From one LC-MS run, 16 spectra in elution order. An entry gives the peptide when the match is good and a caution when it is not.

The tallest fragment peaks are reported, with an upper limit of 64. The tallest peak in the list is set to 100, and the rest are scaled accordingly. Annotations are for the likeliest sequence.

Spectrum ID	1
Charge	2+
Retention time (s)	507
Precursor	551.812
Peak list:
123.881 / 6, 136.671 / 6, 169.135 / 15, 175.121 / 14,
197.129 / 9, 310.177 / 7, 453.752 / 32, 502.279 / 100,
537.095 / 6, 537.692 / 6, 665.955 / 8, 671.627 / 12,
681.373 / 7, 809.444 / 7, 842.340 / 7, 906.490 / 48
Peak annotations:
169.135	a2
175.121	y1
197.129	b2
453.752	y9(2+)
502.279	y10(2+)
681.373	y7
809.444	y8
906.490	y9
Sequences that fit:
- VPPQAAHGVAR [0.99]
Modifications: none; Calculated mass: 1101.6043 Da

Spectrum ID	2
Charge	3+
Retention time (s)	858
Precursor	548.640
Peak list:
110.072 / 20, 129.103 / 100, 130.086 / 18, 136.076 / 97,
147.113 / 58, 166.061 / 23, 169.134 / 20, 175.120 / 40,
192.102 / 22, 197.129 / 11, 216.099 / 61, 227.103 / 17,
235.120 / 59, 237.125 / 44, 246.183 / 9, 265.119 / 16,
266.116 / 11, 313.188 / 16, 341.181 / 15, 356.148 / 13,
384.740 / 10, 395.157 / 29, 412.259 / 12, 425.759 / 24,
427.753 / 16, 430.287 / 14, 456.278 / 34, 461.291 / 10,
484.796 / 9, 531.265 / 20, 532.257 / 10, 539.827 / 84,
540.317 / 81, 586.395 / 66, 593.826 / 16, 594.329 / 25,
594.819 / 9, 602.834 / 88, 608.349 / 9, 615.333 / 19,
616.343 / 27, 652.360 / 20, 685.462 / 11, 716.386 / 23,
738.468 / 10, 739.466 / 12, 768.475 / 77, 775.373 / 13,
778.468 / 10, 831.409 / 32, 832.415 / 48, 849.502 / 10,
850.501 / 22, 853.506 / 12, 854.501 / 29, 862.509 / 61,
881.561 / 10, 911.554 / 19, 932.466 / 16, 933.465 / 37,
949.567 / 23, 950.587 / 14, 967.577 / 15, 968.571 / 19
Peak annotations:
175.120	y1
313.188	a4
341.181	b4
430.287	y3
593.826	y10-H2O(2+)
594.329	y10-NH3(2+)
602.834	y10(2+)
616.343	b7-H2O
652.360	y11(2+)
Sequences that fit:
- SGPVVPPDRPPDVRR [0.90]
Modifications: none; Calculated mass: 1642.8903 Da

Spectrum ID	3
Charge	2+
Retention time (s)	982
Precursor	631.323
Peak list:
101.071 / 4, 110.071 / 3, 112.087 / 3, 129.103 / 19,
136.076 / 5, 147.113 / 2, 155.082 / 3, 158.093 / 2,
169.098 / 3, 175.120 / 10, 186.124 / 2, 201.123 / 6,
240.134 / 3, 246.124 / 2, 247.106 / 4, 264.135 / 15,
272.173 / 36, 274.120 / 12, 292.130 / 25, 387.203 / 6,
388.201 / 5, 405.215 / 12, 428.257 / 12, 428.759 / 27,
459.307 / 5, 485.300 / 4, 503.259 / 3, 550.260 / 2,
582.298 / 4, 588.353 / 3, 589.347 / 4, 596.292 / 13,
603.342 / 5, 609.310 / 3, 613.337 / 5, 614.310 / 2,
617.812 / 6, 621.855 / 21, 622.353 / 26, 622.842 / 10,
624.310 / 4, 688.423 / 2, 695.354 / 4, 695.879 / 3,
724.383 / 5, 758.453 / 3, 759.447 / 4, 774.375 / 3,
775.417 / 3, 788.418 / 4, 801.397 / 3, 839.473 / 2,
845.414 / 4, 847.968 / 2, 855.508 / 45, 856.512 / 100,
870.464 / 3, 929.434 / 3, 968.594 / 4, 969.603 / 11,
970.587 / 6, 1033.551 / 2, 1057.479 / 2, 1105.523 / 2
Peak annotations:
101.071	Imm-Q
112.087	Imm-R-NH3
136.076	Imm-Y
158.093	y1-NH3
175.120	y1
264.135	b3-H2O
550.260	b5-NH3
624.310	y5
695.354	y6
801.397	b7
929.434	b8
Sequences that fit:
- (-17.03)-QGIREAYQTGR [0.90]
Modifications: cyclisation to pyroglutamate on the N-terminus; Calculated mass: 1260.6211 Da
Probably mixed in: QYIPAVEKGVR, charge 2, m/z 630.36; its peaks: b2 292.130, b3 405.215, y4 459.307, y5 588.353, y7 758.453, y8 855.508, y9 968.594

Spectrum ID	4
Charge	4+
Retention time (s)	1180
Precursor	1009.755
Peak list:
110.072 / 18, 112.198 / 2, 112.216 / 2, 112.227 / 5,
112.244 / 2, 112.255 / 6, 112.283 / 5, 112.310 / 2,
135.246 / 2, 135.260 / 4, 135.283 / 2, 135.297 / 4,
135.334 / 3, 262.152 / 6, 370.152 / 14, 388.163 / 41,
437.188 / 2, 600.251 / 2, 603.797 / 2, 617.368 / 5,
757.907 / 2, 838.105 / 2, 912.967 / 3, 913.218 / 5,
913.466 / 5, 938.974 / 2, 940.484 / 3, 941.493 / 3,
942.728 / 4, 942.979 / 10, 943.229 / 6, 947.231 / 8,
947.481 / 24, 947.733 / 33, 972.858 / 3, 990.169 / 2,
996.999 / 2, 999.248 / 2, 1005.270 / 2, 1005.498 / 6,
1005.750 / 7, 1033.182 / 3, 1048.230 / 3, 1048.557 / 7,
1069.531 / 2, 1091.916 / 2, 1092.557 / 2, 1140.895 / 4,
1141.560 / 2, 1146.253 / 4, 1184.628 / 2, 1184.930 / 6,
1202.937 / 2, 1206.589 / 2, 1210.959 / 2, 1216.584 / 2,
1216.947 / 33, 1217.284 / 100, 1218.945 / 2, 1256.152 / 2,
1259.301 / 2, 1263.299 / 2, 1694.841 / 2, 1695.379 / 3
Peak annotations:
110.072	Imm-H
262.152	y2
370.152	b3-H2O
388.163	b3
600.251	b5
603.797	y10(2+)
617.368	y5
912.967	y32(4+)
913.218	y32(4+) M+1
913.466	y32(4+) M+2
940.484	y8
941.493	y8 M+1
947.231	y33(4+)
947.481	y33(4+) M+1
947.733	y33(4+) M+2
972.858	y26(3+)
996.999	y17-H2O(2+)
1005.498	precursor-NH3(4+)
1005.750	precursor-NH3(4+) M+1
1048.230	y28(3+)
1048.557	y28(3+) M+1
1069.531	y9
1091.916	y29(3+)
1146.253	y30(3+)
1206.589	y10
1216.947	y32(3+)
1217.284	y32(3+) M+1
1694.841	y14-NH3
Sequences that fit:
- SYHPDYMPEATRPVKVGPNKGEKFTHEHADLLESR [0.90]
Modifications: none; Calculated mass: 4034.9697 Da

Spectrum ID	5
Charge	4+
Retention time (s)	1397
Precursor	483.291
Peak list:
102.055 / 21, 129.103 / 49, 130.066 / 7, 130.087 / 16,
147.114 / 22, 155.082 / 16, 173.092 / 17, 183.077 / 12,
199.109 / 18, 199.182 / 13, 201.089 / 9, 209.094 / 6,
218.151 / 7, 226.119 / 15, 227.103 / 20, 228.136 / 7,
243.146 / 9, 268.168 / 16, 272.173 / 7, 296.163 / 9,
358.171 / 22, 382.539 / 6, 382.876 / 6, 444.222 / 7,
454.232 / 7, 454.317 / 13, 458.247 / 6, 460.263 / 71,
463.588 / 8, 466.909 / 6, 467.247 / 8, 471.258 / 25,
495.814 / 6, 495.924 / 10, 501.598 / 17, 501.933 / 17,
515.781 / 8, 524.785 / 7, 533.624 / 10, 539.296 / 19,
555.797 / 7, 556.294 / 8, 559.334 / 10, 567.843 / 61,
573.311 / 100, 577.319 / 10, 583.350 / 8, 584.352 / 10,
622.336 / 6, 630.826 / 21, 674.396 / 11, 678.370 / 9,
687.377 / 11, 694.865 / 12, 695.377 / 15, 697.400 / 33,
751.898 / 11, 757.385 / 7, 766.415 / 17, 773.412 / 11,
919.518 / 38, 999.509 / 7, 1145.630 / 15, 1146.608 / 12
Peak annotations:
102.055	Imm-E
272.173	y2
454.317	b4
495.814	y8(2+)
559.334	y10-NH3(2+)
567.843	y10(2+)
583.350	b5
674.396	y13(2+)
697.400	b7
Sequences that fit:
- RILAEGGVGSINHLLKPR [0.90]
Modifications: none; Calculated mass: 1929.1272 Da

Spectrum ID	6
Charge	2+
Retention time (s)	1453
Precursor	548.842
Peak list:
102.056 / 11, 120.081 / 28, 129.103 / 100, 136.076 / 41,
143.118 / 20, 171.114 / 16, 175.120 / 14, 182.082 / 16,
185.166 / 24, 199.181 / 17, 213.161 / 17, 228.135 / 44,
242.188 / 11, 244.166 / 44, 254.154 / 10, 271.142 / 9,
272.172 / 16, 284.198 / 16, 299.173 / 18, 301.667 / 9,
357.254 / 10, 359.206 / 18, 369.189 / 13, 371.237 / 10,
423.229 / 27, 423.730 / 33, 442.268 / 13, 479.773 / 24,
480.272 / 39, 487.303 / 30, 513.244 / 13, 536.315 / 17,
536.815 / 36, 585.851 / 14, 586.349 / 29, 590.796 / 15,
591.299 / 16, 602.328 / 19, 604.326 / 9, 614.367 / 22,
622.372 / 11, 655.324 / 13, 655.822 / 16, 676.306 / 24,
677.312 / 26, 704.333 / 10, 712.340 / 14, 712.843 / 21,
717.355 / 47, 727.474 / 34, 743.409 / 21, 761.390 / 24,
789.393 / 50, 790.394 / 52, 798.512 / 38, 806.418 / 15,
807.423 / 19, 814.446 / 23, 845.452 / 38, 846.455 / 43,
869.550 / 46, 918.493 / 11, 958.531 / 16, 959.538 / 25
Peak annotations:
129.103	y1-H2O
228.135	b3
244.166	y2
299.173	b4
357.254	y3
727.474	y7
798.512	y8
869.550	y9
Sequences that fit:
- AGVAAGTIVIPK [0.90]
Modifications: none; Calculated mass: 1095.6652 Da
Probably mixed in: RPDGSYIKFDENAAVIIKDDKSPR, charge 5, m/z 547.69; its peaks: y1 175.120, y2 272.172, y3 359.206, b3 369.189, y4 487.303, b5 513.244, y5 602.328, b6 676.306, y6 717.355, b7 789.393, y7 845.452, y8 958.531

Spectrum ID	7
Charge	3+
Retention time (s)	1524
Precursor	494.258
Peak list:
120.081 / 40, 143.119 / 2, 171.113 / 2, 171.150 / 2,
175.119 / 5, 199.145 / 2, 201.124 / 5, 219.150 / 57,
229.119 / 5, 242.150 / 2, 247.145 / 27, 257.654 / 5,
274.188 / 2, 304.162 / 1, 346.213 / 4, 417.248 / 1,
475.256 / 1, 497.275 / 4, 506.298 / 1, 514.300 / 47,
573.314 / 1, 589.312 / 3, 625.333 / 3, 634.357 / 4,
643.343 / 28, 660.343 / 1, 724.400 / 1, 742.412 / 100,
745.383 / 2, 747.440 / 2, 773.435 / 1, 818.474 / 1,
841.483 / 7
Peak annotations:
120.081	Imm-F
175.119	y1
274.188	y2
589.312	b5
745.383	y7
Sequences that fit:
- RYPTAFGGELDVR [0.80]
- another sequence or form [0.20]
Probably mixed in: GLAIGAPYVK, charge 2, m/z 494.80; its peaks: b2 171.113, b3 242.150, y4 506.298, y6 634.357, y7 747.440, y8 818.474

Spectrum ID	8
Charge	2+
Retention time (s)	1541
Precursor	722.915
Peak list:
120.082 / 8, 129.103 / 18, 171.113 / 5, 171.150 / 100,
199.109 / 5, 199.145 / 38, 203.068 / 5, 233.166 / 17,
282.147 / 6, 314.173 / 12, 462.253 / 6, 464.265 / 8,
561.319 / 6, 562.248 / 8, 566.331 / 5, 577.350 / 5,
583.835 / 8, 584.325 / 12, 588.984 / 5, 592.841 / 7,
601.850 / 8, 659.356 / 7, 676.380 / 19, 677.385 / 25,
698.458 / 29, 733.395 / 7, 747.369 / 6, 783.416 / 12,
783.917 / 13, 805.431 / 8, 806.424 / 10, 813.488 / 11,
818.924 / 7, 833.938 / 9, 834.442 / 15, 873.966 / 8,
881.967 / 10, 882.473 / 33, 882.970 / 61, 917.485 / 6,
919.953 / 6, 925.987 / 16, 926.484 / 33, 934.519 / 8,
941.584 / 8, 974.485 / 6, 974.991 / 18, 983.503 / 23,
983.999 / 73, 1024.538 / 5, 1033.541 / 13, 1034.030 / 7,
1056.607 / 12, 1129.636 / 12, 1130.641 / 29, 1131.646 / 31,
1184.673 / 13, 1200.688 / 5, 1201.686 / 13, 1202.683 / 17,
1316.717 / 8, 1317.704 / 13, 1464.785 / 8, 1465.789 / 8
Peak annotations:
120.082	Imm-F
233.166	a2
583.835	b10-NH3(2+)
584.325	y10-NH3(2+)
592.841	y10(2+)
698.458	y6
747.369	b6
813.488	y7
941.584	y8
1056.607	y9
1184.673	y10
Sequences that fit:
- FIQDKDPLILSR [0.90]
Modifications: none; Calculated mass: 1443.8086 Da

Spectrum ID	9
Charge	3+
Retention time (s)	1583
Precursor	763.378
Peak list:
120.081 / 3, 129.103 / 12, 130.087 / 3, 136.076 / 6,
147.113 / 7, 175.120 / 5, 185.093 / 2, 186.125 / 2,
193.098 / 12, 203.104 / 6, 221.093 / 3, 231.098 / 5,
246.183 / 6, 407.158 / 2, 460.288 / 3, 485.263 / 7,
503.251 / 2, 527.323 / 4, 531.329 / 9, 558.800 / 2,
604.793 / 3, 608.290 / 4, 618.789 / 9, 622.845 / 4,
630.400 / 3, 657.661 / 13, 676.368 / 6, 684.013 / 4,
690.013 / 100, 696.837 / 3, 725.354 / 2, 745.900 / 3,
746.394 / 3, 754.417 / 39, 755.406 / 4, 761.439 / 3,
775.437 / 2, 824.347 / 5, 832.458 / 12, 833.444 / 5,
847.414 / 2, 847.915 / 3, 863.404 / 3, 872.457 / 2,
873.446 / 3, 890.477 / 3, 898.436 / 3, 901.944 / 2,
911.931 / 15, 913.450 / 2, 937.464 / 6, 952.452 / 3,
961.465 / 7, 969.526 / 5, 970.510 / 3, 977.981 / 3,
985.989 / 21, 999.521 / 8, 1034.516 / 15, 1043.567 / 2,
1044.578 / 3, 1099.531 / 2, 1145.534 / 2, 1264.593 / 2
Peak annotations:
120.081	Imm-F
129.103	y1-H2O
130.087	y1-NH3
136.076	Imm-Y
147.113	y1
193.098	a2
221.093	b2
246.183	y2
485.263	y9(2+)
558.800	y10(2+)
622.845	y11(2+)
657.661	y18(3+)
676.368	y6
690.013	y19(3+)
775.437	y7
832.458	y8
901.944	y16(2+)
937.464	y17(2+)
969.526	y9
985.989	y18(2+)
1034.516	y19(2+)
Sequences that fit:
- GYPPAEENADKFHGVGPFEVK [0.99]
Modifications: none; Calculated mass: 2287.0909 Da

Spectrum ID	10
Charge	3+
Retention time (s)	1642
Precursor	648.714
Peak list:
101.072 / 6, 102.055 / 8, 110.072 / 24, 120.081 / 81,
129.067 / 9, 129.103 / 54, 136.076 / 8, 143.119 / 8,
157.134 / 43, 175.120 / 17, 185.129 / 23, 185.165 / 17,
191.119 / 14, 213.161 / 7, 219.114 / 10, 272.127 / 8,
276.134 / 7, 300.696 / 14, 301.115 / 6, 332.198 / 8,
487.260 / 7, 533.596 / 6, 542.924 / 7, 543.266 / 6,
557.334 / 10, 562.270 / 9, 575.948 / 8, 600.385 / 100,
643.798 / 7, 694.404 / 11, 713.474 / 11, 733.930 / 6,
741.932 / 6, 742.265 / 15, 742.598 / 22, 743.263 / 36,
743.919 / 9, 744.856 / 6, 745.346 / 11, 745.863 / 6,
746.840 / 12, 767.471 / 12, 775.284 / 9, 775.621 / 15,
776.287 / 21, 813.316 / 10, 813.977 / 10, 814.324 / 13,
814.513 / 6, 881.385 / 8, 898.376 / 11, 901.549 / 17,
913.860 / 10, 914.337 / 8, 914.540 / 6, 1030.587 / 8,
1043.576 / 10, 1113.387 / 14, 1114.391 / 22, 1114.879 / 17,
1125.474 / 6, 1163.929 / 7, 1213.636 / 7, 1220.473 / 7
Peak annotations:
102.055	Imm-E
120.081	Imm-F
175.120	y1
300.696	y5(2+)
487.260	int. EPLF
557.334	b5
600.385	y5
694.404	y12(2+)
713.474	y6
767.471	b7
814.513	y7
901.549	y8
914.540	b8
1030.587	y9
1043.576	b9
1213.636	b11-H2O
Sequences that fit:
- VSKLEPLFESTIPVTKR [0.99]
Modifications: none; Calculated mass: 1943.1092 Da

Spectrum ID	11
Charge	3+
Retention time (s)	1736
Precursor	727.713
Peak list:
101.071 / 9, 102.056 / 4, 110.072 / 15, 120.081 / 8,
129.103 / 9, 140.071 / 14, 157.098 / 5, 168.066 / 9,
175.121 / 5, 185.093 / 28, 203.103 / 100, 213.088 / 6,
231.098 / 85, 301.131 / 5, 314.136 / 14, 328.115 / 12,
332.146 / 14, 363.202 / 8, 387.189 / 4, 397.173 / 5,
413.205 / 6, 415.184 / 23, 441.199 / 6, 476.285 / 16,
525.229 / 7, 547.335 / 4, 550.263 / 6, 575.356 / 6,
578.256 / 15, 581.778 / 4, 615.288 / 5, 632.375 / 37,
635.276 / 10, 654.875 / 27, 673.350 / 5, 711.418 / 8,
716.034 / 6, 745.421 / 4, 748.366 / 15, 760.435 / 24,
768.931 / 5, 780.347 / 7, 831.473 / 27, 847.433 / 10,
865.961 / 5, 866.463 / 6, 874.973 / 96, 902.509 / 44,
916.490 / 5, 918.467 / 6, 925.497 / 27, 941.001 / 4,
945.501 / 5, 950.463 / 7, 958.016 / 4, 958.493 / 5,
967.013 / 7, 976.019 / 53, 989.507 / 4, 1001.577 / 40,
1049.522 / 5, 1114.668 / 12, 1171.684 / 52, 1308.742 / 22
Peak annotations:
101.071	Imm-Q
102.056	Imm-E
110.072	Imm-H
129.103	int. GV-CO
157.098	int. GV
175.121	y1
203.103	a2
213.088	b2-H2O
231.098	b2
314.136	b3-H2O
328.115	int. PDD
332.146	b3
363.202	y3
415.184	b4-H2O
441.199	int. PDDI
476.285	y4
525.229	b10-H2O(2+)
575.356	y5
578.256	int. PDDIH
581.778	b11-H2O(2+)
632.375	y6
654.875	y13(2+)
711.418	y14(2+)
760.435	y7
768.931	y15(2+)
831.473	y8
865.961	y17-H2O(2+)
866.463	y17-NH3(2+)
874.973	y17(2+)
902.509	y9
916.490	y18-H2O(2+)
925.497	y18(2+)
967.013	y19-H2O(2+)
976.019	y19(2+)
1001.577	y10
1114.668	y11
1171.684	y12
1308.742	y13
Sequences that fit:
- TETTPDDIHGIVAAQGVLTSR [0.99]
Modifications: none; Calculated mass: 2180.1073 Da

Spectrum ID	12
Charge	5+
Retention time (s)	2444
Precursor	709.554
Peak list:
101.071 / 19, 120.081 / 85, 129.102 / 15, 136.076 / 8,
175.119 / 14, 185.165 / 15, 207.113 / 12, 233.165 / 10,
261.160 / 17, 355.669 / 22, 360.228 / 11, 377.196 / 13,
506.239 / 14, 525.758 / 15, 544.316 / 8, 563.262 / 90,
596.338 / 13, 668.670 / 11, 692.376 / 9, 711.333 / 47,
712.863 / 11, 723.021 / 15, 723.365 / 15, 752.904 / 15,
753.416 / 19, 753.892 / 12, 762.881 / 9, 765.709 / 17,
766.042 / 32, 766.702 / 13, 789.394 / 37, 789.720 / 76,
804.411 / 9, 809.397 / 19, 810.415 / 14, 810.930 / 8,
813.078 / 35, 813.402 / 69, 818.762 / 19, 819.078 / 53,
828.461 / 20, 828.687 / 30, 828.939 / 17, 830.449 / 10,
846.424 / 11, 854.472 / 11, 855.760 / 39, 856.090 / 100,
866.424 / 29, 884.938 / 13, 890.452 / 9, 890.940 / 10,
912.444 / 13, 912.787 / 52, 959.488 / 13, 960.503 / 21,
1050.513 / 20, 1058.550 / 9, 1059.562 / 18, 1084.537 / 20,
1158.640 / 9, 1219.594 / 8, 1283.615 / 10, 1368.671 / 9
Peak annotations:
101.071	Imm-Q
120.081	Imm-F
136.076	Imm-Y
175.119	y1
355.669	y6(2+)
377.196	y3
506.239	y4
525.758	b9(2+)
563.262	y5
753.892	b13-H2O(2+)
762.881	b13(2+)
765.709	b19(3+)
766.042	b19(3+) M+1
789.394	b20(3+)
809.397	y7
810.415	b14-H2O(2+)
813.078	b21(3+)
855.760	b22(3+)
856.090	b22(3+) M+1
866.424	y8
884.938	b15(2+)
912.444	b24(3+)
1050.513	b9
Sequences that fit:
- LGVRGDWEHPYLTLMPHYEAAQIGVFGEMAR [0.90]
Modifications: none; Calculated mass: 3542.7228 Da

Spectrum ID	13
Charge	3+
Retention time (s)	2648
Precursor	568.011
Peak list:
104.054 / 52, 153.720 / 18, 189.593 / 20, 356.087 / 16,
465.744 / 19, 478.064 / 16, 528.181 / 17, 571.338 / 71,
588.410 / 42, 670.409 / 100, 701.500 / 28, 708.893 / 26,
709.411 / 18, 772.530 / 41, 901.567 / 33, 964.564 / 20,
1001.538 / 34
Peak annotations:
104.054	Imm-M
465.744	b8(2+)
571.338	b5
588.410	y5
670.409	b6
701.500	y6
772.530	y7
901.567	y8
1001.538	b9
Sequences that fit:
- GRFPLVMEAISLLKK [0.90]
Modifications: none; Calculated mass: 1701.0011 Da

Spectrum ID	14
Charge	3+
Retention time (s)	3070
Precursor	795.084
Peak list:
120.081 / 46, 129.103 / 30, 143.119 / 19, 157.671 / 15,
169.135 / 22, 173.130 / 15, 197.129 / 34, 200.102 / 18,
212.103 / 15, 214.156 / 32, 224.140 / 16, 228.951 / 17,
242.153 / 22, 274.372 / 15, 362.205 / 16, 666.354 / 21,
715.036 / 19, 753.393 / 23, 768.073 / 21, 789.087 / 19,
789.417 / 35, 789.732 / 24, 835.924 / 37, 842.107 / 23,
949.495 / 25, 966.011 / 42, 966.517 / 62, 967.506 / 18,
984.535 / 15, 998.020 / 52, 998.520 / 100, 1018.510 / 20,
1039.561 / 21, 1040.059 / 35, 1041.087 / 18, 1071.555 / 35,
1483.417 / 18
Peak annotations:
120.081	Imm-F
214.156	a2
224.140	b2-H2O
242.153	b2
362.205	y6(2+)
789.087	precursor-H2O(3+)
789.417	precursor-NH3(3+)
835.924	y14(2+)
949.495	y16(2+)
998.020	y17(2+)
998.520	y17(2+) M+1
1039.561	y18-CH4SO(2+)
1040.059	y18-CH4SO(2+) M+1
1071.555	y18(2+)
Sequences that fit:
- QIFPNLTVM(+15.99)ENLLMGAYTRR [0.50]
- QIFPNLTVMENLLM(+15.99)GAYTRR [0.35]
Localization is not certain.

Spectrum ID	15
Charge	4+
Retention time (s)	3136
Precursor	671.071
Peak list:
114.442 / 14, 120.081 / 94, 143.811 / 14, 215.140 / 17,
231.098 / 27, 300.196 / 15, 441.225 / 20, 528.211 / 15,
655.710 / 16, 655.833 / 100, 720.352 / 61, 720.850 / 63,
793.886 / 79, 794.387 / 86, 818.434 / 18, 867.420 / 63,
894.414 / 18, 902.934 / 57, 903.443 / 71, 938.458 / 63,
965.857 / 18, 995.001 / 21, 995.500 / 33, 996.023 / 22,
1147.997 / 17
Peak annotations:
120.081	Imm-F
231.098	a2
441.225	y3
655.833	y11(2+)
720.352	y12(2+)
720.850	y12(2+) M+1
793.886	y13(2+)
794.387	y13(2+) M+1
867.420	y14(2+)
902.934	y15(2+)
903.443	y15(2+) M+1
938.458	y16(2+)
995.001	y17(2+)
995.500	y17(2+) M+1
Sequences that fit:
- EEGFTEIAAFFEGVARVEEEHER [0.90]
Modifications: none; Calculated mass: 2680.2405 Da

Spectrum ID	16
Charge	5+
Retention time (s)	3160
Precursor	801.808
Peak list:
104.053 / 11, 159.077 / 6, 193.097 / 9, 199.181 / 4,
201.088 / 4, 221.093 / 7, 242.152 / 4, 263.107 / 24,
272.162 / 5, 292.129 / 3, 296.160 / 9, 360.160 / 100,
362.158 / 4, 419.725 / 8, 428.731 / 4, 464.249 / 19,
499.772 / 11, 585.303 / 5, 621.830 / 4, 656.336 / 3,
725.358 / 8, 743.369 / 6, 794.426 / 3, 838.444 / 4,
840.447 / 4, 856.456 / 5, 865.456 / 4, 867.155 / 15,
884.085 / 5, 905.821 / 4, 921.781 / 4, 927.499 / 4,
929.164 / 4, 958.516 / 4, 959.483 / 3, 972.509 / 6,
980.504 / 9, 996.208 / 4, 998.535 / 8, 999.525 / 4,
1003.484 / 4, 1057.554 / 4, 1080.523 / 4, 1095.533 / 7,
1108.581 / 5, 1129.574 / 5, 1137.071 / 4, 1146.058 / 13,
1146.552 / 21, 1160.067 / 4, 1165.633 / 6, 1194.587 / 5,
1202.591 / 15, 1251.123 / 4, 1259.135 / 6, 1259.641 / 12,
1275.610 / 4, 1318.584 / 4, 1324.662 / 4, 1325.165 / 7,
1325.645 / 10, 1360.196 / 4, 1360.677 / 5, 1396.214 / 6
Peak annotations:
104.053	Imm-M
159.077	b2
201.088	int. AE
242.152	int. LQ
263.107	y2
272.162	b3
296.160	y3-CH4SO
360.160	y3
585.303	b6
656.336	b7
725.358	b8-H2O
743.369	b8
838.444	b9-H2O
856.456	b9
884.085	y25(3+)
921.781	y26(3+)
927.499	b10
959.483	y27(3+)
998.535	b11
1129.574	b12
1160.067	y22(2+)
1202.591	y35(3+)
1325.645	y25(2+)
Sequences that fit:
- SALQNAASIAAMILTTETLVAEKPEKEKDTGMGGGMPPM(+15.99) [0.90]
Modifications: oxidation on M39; Calculated mass: 4003.9615 Da

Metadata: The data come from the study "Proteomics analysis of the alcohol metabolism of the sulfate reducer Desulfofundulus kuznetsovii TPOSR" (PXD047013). The sample was prepared from Desulfofundulus sp. TPOSR. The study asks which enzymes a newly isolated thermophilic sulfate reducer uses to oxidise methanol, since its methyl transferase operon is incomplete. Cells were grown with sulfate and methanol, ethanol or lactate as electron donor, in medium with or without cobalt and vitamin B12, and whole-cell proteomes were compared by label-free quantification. Sample conditions: strain: TPOSR (DSM 110707); genome: GCF_011393055.1; material: cells; treatment: lactate (20 mM) as electron donor; time: mid-exponential phase. Enzyme used for proteolysis: trypsin. Spectra were recorded on Orbitrap Exploris 480 using HCD fragmentation.